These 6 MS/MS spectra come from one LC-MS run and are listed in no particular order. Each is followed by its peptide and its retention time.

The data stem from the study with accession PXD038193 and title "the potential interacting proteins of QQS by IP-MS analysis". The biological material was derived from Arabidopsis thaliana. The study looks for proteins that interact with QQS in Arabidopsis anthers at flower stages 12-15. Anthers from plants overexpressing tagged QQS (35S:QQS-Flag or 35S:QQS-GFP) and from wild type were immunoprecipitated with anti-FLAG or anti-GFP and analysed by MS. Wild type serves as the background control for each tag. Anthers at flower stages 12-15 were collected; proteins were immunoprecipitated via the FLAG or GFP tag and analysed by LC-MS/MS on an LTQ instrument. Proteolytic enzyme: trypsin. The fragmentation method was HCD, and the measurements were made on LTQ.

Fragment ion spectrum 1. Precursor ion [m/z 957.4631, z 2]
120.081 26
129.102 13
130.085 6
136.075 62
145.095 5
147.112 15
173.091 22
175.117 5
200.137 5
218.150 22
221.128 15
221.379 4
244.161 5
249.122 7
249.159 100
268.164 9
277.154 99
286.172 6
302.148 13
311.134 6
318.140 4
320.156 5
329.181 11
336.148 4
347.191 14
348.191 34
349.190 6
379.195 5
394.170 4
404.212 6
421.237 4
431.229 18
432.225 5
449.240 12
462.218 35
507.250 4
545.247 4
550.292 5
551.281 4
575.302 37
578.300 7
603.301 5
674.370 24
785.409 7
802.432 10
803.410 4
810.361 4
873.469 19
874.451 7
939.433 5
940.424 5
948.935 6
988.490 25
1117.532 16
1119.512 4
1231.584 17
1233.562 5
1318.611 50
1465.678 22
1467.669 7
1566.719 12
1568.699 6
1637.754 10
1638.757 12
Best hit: YLATFSNEDAQVLDEAK [99%]
Interpreted peaks:
120.081 26 imm(F)
129.102 13 y1-H2O
130.085 6 y1-NH3
136.075 62 imm(Y)
145.095 5 AT-CO internal
147.112 15 y1
173.091 22 AT internal
175.117 5 none
200.137 5 y2-H2O
218.150 22 y2
221.128 15 TF-CO internal
221.379 4 none
244.161 5 none
249.122 7 TF internal
249.159 100 a2
268.164 9 none
277.154 99 b2
286.172 6 none
302.148 13 none
311.134 6 none
318.140 4 none
320.156 5 none
329.181 11 y3-H2O
336.148 4 none
347.191 14 y3
348.191 34 b3
349.190 6 none
379.195 5 none
394.170 4 none
404.212 6 none
421.237 4 none
431.229 18 b4-H2O
432.225 5 none
449.240 12 b4
462.218 35 y4
507.250 4 none
545.247 4 none
550.292 5 none
551.281 4 none
575.302 37 y5
578.300 7 b5-H2O
603.301 5 none
674.370 24 y6
785.409 7 y7-NH3
802.432 10 y7
803.410 4 none
810.361 4 none
873.469 19 y8
874.451 7 none
939.433 5 none
940.424 5 none
948.935 6 precursor-NH3^2
988.490 25 y9
1117.532 16 y10
1119.512 4 none
1231.584 17 y11
1233.562 5 none
1318.611 50 y12
1465.678 22 y13
1467.669 7 none
1566.719 12 y14
1568.699 6 none
1637.754 10 y15
1638.757 12 y15+i
Elution time: 40.3 minutes

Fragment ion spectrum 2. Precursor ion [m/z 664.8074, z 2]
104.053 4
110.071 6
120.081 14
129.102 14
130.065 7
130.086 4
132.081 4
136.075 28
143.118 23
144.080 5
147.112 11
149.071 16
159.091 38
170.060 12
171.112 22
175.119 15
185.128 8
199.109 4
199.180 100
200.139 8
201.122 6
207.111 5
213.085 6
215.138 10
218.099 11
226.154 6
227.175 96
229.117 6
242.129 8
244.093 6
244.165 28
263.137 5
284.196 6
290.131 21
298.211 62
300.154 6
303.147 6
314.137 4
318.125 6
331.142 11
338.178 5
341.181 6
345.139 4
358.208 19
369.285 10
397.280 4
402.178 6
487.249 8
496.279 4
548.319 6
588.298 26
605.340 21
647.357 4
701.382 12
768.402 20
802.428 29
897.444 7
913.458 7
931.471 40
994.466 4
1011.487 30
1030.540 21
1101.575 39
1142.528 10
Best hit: WMNEYGPIYR [99%]
Interpreted peaks:
104.053 4 imm(M)
110.071 6 none
120.081 14 none
129.102 14 none
130.065 7 none
130.086 4 none
132.081 4 none
136.075 28 imm(Y)
143.118 23 none
144.080 5 none
147.112 11 none
149.071 16 none
159.091 38 imm(W)
170.060 12 none
171.112 22 none
175.119 15 y1
185.128 8 none
199.109 4 none
199.180 100 none
200.139 8 none
201.122 6 none
207.111 5 none
213.085 6 none
215.138 10 none
218.099 11 none
226.154 6 none
227.175 96 none
229.117 6 none
242.129 8 none
244.093 6 none
244.165 28 none
263.137 5 none
284.196 6 none
290.131 21 a2
298.211 62 none
300.154 6 none
303.147 6 none
314.137 4 none
318.125 6 b2
331.142 11 none
338.178 5 y2
341.181 6 none
345.139 4 none
358.208 19 none
369.285 10 none
397.280 4 none
402.178 6 none
487.249 8 none
496.279 4 none
548.319 6 y4
588.298 26 none
605.340 21 y5
647.357 4 none
701.382 12 none
768.402 20 y6
802.428 29 none
897.444 7 y7
913.458 7 none
931.471 40 none
994.466 4 y8-NH3
1011.487 30 y8
1030.540 21 none
1101.575 39 none
1142.528 10 y9
Elution time: 34.9 minutes

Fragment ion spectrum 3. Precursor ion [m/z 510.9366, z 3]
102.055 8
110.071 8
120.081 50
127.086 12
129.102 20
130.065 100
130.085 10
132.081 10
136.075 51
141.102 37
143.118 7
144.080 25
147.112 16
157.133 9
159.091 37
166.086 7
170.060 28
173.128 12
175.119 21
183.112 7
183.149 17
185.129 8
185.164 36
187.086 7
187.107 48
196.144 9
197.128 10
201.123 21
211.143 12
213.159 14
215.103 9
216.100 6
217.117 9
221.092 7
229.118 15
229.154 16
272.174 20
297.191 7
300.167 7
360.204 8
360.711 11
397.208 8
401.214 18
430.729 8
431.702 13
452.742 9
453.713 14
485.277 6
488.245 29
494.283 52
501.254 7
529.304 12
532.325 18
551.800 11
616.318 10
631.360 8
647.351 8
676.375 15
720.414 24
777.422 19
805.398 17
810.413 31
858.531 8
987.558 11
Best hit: IWEDPLTFKPER [98%]
Interpreted peaks:
102.055 8 imm(E)
110.071 8 none
120.081 50 imm(F)
127.086 12 none
129.102 20 none
130.065 100 none
130.085 10 none
132.081 10 none
136.075 51 none
141.102 37 none
143.118 7 none
144.080 25 none
147.112 16 none
157.133 9 none
159.091 37 imm(W)
166.086 7 none
170.060 28 none
173.128 12 none
175.119 21 y1
183.112 7 none
183.149 17 none
185.129 8 none
185.164 36 none
187.086 7 none
187.107 48 none
196.144 9 none
197.128 10 none
201.123 21 none
211.143 12 none
213.159 14 none
215.103 9 none
216.100 6 none
217.117 9 none
221.092 7 none
229.118 15 none
229.154 16 none
272.174 20 a2
297.191 7 none
300.167 7 b2
360.204 8 none
360.711 11 none
397.208 8 none
401.214 18 y3
430.729 8 none
431.702 13 none
452.742 9 none
453.713 14 none
485.277 6 y8-H2O^2
488.245 29 none
494.283 52 y8^2
501.254 7 none
529.304 12 y4
532.325 18 none
551.800 11 y9^2
616.318 10 y10^2
631.360 8 none
647.351 8 none
676.375 15 y5
720.414 24 none
777.422 19 y6
805.398 17 none
810.413 31 none
858.531 8 none
987.558 11 y8
Elution time: 41.9 minutes

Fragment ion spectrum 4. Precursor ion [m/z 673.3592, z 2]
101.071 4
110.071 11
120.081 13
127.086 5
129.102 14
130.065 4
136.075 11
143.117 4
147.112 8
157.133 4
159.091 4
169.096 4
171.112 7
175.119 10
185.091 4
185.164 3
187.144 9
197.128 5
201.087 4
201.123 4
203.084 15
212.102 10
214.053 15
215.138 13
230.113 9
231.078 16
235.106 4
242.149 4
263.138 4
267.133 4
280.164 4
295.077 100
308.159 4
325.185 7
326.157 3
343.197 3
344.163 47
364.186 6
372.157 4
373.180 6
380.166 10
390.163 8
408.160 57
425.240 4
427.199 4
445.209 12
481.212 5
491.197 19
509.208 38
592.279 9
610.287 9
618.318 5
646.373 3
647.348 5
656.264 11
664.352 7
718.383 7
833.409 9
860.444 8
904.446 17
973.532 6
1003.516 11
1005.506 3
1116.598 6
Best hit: QTIVADASNALSR [99%]
Interpreted peaks:
101.071 4 a1
110.071 11 none
120.081 13 none
127.086 5 none
129.102 14 none
130.065 4 none
136.075 11 none
143.117 4 none
147.112 8 none
157.133 4 none
159.091 4 none
169.096 4 none
171.112 7 none
175.119 10 y1
185.091 4 none
185.164 3 none
187.144 9 none
197.128 5 none
201.087 4 none
201.123 4 none
203.084 15 none
212.102 10 b2-H2O
214.053 15 none
215.138 13 none
230.113 9 b2
231.078 16 none
235.106 4 none
242.149 4 none
263.138 4 none
267.133 4 none
280.164 4 none
295.077 100 none
308.159 4 none
325.185 7 b3-H2O
326.157 3 none
343.197 3 b3
344.163 47 none
364.186 6 none
372.157 4 none
373.180 6 none
380.166 10 none
390.163 8 none
408.160 57 none
425.240 4 b4-NH3
427.199 4 none
445.209 12 none
481.212 5 none
491.197 19 none
509.208 38 none
592.279 9 none
610.287 9 none
618.318 5 none
646.373 3 none
647.348 5 y6
656.264 11 none
664.352 7 precursor-H2O^2
718.383 7 y7
833.409 9 y8
860.444 8 none
904.446 17 y9
973.532 6 none
1003.516 11 y10
1005.506 3 none
1116.598 6 y11
Elution time: 28.9 minutes

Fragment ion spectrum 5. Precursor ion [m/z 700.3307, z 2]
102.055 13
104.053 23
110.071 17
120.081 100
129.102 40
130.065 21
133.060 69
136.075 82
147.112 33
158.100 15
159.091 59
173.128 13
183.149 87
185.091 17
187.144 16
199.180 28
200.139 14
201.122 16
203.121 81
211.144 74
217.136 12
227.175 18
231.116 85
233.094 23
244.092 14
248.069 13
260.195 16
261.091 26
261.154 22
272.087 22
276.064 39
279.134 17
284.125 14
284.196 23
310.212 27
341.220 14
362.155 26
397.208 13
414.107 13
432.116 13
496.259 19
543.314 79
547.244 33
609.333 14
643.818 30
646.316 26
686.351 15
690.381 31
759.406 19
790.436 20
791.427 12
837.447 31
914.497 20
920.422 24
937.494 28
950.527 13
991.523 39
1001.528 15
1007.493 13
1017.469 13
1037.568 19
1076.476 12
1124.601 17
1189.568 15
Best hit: DC(+57.02)SSLFFPGELK [99%]
Interpreted peaks:
102.055 13 imm(E)
104.053 23 none
110.071 17 none
120.081 100 imm(F)
129.102 40 y1-H2O
130.065 21 none
133.060 69 none
136.075 82 none
147.112 33 y1
158.100 15 none
159.091 59 none
173.128 13 none
183.149 87 none
185.091 17 none
187.144 16 none
199.180 28 none
200.139 14 none
201.122 16 none
203.121 81 none
211.144 74 none
217.136 12 none
227.175 18 none
231.116 85 none
233.094 23 none
244.092 14 none
248.069 13 a2
260.195 16 y2
261.091 26 none
261.154 22 none
272.087 22 none
276.064 39 b2
279.134 17 none
284.125 14 PGE internal
284.196 23 none
310.212 27 none
341.220 14 none
362.155 26 none
397.208 13 PGEL internal
414.107 13 none
432.116 13 b4-H2O
496.259 19 none
543.314 79 y5
547.244 33 none
609.333 14 none
643.818 30 none
646.316 26 none
686.351 15 none
690.381 31 y6
759.406 19 none
790.436 20 none
791.427 12 none
837.447 31 y7
914.497 20 none
920.422 24 none
937.494 28 none
950.527 13 y8
991.523 39 none
1001.528 15 none
1007.493 13 none
1017.469 13 none
1037.568 19 y9
1076.476 12 none
1124.601 17 y10
1189.568 15 none
Elution time: 48.2 minutes

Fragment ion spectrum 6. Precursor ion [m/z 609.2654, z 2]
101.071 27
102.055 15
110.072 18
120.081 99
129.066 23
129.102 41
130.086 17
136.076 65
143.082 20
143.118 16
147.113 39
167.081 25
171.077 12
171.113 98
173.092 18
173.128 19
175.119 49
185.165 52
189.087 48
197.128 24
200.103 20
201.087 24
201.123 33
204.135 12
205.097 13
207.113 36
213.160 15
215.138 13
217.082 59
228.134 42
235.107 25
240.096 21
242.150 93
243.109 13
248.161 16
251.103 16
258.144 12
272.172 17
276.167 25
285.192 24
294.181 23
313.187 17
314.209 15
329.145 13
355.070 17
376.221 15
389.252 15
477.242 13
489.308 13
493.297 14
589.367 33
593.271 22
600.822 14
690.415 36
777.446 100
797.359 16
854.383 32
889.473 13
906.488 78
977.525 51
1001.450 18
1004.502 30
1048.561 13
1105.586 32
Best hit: SEFGGFGC(+57.02)ATGK [99%]
Interpreted peaks:
101.071 27 none
102.055 15 imm(E)
110.072 18 none
120.081 99 imm(F)
129.066 23 none
129.102 41 y1-H2O
130.086 17 y1-NH3
136.076 65 none
143.082 20 none
143.118 16 none
147.113 39 y1
167.081 25 none
171.077 12 none
171.113 98 none
173.092 18 none
173.128 19 none
175.119 49 none
185.165 52 none
189.087 48 a2
197.128 24 none
200.103 20 none
201.087 24 none
201.123 33 none
204.135 12 y2
205.097 13 none
207.113 36 none
213.160 15 none
215.138 13 none
217.082 59 b2
228.134 42 none
235.107 25 none
240.096 21 none
242.150 93 none
243.109 13 none
248.161 16 none
251.103 16 none
258.144 12 none
272.172 17 none
276.167 25 none
285.192 24 none
294.181 23 none
313.187 17 none
314.209 15 none
329.145 13 none
355.070 17 none
376.221 15 y4
389.252 15 none
477.242 13 none
489.308 13 none
493.297 14 none
589.367 33 none
593.271 22 y6
600.822 14 none
690.415 36 none
777.446 100 none
797.359 16 y8
854.383 32 y9
889.473 13 none
906.488 78 none
977.525 51 none
1001.450 18 y10
1004.502 30 none
1048.561 13 none
1105.586 32 none
Apparently also in the isolation window: LGAAESTSLITR, 2+, precursor 609.84. Ions: b2 at 171.113; y1 at 175.119; b3 at 242.150; y2 at 276.167; b4 at 313.187; y3 at 389.252; y5 at 589.367; y6 at 690.415; y7 at 777.446; y8 at 906.488; y9 at 977.525; y10 at 1048.561; y11 at 1105.586
Elution time: 23.5 minutes